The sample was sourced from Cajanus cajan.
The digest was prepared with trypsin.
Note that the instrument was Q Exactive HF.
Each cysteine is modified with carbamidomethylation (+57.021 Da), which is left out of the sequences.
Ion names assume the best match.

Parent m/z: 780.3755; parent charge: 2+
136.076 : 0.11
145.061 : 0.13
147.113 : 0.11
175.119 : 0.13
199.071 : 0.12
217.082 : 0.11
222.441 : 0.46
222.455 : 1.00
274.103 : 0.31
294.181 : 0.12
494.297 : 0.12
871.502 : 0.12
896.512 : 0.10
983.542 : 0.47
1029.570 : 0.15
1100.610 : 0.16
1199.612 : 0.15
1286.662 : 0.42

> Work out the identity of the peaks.
* 147.113 = y1
* 294.181 = y2
* 494.297 = y4
* 896.512 = y8
* 983.542 = y9
* 1199.612 = y11
* 1286.662 = y12
* 145.061 = b2
* 274.103 = b3
* 199.071 = int ES-H2O
* 217.082 = int ES

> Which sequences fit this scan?
#1 SGESSESSTTLTVFK - almost certain

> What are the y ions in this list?
y1, y2, y4, y8, y9, y11 and y12.